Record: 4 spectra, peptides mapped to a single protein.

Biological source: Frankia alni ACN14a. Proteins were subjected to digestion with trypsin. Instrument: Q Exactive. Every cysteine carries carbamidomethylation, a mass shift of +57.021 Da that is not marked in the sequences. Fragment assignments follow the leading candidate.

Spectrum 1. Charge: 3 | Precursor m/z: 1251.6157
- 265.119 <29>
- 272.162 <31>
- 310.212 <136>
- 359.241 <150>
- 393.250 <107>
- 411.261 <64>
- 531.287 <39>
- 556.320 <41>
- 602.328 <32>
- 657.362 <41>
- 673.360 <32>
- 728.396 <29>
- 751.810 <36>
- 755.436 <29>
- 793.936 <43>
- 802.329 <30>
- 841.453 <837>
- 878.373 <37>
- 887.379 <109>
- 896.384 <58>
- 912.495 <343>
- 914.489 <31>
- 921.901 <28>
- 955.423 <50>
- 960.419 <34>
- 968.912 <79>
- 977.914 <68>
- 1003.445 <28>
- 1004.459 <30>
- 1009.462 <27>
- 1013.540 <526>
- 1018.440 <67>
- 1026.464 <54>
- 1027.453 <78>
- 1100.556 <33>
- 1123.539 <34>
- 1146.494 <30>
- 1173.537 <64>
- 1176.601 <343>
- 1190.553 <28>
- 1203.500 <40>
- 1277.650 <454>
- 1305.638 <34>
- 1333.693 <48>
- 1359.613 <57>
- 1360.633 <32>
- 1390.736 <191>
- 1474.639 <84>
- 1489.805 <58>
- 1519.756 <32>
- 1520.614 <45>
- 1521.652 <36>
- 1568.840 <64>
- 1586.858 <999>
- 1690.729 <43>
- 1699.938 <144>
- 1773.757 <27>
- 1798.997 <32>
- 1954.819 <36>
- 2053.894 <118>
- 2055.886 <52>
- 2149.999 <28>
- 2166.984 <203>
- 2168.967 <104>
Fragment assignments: 1586.858 [y(16)] | 841.453 [y(9)] | 1013.540 [y(11)] | 1277.650 [y(13)] | 1176.601 [y(12)] | 912.495 [y(10)] | 2166.984 [b(20)] | 1390.736 [y(14)] | 359.241 [y(3)] | 1699.938 [y(17)] | 310.212 [VLP internal] | 2053.894 [b(19)] | 887.379 [b(17)-H2O(2+)] | 1474.639 [b(14)] | 968.912 [b(18)-H2O(2+)] | 1027.453 [b(19)(2+)] | 977.914 [b(18)(2+)] | 1018.440 [b(19)-H2O(2+)] | 1173.537 [b(12)] | 1568.840 [y(16)-H2O] | 411.261 [PVLT internal] | 896.384 [b(17)(2+)] | 1489.805 [y(15)] | 1359.613 [b(13)] | 1026.464 [b(11)] | 955.423 [b(10)] | 1690.729 [b(16)] | 793.936 [y(16)(2+)] | 531.287 [y(5)] | 1954.819 [b(18)] | 673.360 [y(7)] | 602.328 [y(6)] | 1798.997 [y(18)] | 272.162 [b(3)] | 265.119 [TY internal] | 1773.757 [b(17)-H2O]
Putative IDs: {"GLTGPGYDGHAFWDSETYVLPVLTYTAPAAAGDALR": "99%"}

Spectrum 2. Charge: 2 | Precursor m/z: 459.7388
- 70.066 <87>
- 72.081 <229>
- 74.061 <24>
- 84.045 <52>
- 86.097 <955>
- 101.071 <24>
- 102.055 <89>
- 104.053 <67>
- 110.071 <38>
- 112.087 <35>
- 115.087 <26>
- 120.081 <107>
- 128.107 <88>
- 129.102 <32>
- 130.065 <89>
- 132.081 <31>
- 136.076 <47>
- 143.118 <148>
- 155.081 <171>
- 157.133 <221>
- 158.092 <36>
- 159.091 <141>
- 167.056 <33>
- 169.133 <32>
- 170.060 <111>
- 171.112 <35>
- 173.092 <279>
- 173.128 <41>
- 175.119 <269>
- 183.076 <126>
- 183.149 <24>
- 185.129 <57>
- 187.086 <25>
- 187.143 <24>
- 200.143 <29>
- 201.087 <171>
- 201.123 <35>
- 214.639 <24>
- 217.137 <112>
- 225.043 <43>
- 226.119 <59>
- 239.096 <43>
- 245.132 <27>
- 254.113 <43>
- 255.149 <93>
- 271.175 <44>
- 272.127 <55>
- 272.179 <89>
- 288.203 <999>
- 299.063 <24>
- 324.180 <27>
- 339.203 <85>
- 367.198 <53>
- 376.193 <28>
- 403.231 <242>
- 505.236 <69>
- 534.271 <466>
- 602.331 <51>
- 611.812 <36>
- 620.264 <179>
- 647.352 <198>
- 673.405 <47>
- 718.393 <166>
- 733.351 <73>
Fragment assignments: 288.203 [y(2)] | 86.097 [L/I immonium] | 534.271 [y(4)] | 173.092 [a(2)] | 175.119 [y(1)] | 403.231 [y(3)] | 157.133 [AL-CO internal] | 647.352 [y(5)] | 201.087 [b(2)] | 718.393 [y(6)] | 183.076 [b(2)-H2O] | 217.137 [LM-CO internal] | 102.055 [a(1)] | 104.053 [M immonium] | 185.129 [AL internal] | 272.127 [b(3)] | 367.198 [b(4)-H2O] | 84.045 [E-H2O immonium] | 271.175 [y(2)-NH3] | 254.113 [b(3)-H2O] | 158.092 [y(1)-NH3] | 112.087 [R-NH3 immonium] | 245.132 [LM internal] | 324.180 [y(5)(2+)]
Putative IDs: {"EAALMDLR": "99%"}

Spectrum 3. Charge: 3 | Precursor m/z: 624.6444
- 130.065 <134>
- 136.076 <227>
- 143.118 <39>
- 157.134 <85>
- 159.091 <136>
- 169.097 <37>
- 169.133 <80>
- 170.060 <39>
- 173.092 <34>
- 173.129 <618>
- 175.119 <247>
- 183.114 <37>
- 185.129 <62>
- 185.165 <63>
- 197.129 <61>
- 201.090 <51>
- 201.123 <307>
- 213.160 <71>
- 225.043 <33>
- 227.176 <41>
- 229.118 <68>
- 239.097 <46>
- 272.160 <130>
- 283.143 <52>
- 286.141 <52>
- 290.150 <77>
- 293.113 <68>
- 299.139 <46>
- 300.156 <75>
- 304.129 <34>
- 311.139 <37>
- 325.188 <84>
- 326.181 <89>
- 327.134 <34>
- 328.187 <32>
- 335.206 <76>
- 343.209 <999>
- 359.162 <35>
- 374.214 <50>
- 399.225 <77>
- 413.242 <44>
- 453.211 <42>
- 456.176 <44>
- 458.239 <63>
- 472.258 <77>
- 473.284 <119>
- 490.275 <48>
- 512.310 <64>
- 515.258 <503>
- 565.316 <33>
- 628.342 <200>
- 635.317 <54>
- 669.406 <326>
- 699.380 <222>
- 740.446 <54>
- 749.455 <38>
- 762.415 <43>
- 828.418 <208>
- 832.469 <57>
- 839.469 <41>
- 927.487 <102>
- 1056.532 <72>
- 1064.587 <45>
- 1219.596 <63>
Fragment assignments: 343.209 [y(3)] | 173.129 [a(2)] | 515.258 [y(5)] | 201.123 [b(2)] | 175.119 [y(1)] | 136.076 [Y immonium] | 699.380 [y(7)] | 828.418 [y(8)] | 628.342 [y(6)] | 272.160 [b(3)] | 927.487 [y(9)] | 326.181 [y(3)-NH3] | 157.134 [IA-CO internal] | 325.188 [b(4)-H2O] | 472.258 [b(5)-H2O] | 290.150 [AAF internal] | 300.156 [VEA internal] | 1056.532 [y(10)] | 293.113 [YE internal] | 229.118 [EV internal] | 1219.596 [y(11)] | 458.239 [y(4)] | 185.129 [IA internal] | 635.317 [b(6)-H2O] | 286.141 [IGD internal] | 283.143 [FY-CO internal] | 299.139 [YY-CO internal] | 456.176 [YYE internal] | 413.242 [VEAI internal] | 453.211 [AAFY internal] | 311.139 [FY internal] | 169.097 [PA internal] | 183.114 [b(2)-H2O] | 327.134 [YY internal]
Putative IDs: {"SIAAFYYEVEAIGDPAR": "99%"}

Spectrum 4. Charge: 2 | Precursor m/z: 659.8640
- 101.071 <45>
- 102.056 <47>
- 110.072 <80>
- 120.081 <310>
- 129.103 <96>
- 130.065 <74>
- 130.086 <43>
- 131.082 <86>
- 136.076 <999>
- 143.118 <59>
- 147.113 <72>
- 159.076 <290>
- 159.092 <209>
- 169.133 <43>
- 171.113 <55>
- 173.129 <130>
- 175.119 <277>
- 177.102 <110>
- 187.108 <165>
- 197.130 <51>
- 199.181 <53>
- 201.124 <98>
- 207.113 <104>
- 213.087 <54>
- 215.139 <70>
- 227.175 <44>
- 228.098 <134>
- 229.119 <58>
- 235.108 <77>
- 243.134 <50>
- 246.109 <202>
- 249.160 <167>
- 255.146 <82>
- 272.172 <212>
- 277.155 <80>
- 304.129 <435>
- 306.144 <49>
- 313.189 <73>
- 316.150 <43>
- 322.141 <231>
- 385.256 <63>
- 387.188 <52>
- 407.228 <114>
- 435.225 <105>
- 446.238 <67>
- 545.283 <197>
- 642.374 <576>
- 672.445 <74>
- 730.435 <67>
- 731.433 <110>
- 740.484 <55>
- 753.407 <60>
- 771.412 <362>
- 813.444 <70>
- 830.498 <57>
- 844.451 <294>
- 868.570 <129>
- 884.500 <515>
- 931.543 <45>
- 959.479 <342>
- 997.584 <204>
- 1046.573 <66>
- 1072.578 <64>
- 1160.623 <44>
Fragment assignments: 136.076 [Y immonium] | 642.374 [y(5)] | 884.500 [y(7)] | 304.129 [b(3)-H2O] | 771.412 [y(6)] | 159.076 [b(2)] | 175.119 [y(1)] | 322.141 [b(3)] | 159.092 [W immonium] | 997.584 [y(8)] | 249.160 [YL-CO internal] | 407.228 [a(4)] | 435.225 [b(4)] | 131.082 [a(2)] | 277.155 [YL internal] | 215.139 [IE-CO internal] | 753.407 [y(6)-H2O] | 199.181 [LI-CO internal] | 243.134 [IE internal] | 102.056 [E immonium] | 227.175 [LI internal]
Putative IDs: {"ASYLIEPWAIR": "99%"}
Likely co-fragmented peptide: TGSIDWLCLPR (2+, m/z 659.34): 246.109 [b(3)] | 272.172 [y(2)] | 385.256 [y(3)] | 844.451 [y(6)] | 959.479 [y(7)]

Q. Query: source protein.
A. Glycosyl transferase (FRAAL6633, Q0RBD0).

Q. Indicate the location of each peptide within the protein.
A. ASYLIEPWAIR (5-15), SIAAFYYEVEAIGDPAR (149-165), GLTGPGYDGHAFWDSETYVLPVLTYTAPAAAGDALR (349-384), EAALMDLR (653-660).

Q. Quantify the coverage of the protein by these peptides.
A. 8%, that is 72 of 853 residues.